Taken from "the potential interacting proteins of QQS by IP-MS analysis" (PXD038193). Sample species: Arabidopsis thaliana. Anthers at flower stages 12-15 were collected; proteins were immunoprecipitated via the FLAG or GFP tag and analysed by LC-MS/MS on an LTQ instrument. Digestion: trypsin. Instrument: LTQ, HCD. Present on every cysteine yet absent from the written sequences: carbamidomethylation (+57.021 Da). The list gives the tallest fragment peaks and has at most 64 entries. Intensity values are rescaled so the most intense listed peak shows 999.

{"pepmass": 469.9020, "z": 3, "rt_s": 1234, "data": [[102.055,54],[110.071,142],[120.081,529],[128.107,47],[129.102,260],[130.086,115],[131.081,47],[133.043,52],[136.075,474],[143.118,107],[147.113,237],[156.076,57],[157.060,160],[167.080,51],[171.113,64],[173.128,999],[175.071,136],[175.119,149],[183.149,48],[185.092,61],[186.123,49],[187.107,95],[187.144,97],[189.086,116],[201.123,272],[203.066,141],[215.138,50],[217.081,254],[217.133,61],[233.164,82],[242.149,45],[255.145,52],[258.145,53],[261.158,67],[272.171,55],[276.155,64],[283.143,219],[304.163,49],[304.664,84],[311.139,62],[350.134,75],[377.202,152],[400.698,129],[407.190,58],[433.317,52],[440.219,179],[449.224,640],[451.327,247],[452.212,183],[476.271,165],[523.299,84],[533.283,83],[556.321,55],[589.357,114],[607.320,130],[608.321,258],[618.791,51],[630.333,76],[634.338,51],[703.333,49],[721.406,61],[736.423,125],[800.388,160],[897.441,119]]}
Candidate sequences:
* SIYFPPSASSSHK	high
PTMs: none; Theoretical neutral mass: 1406.6830 Da; Precursor mass error: +0.8 ppm; Cleavages seen: 5 of 12; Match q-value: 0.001; Precursor neutral mass: 1406.684 Da
Assignments:
147.113: y(1)
703.333: y(7)
800.388: y(8)
400.698: y(8)^2
897.441: y(9)
449.224: y(9)^2
201.123: b(2)
129.102: y(1)-H2O
130.086: y(1)-NH3
173.128: a(2)
157.060: internal SS-H2O
167.080: internal PS-H2O
175.071: internal SS
185.092: internal PS
283.143: internal YF-CO
311.139: internal YF
110.071: immonium H
120.081: immonium F
136.075: immonium Y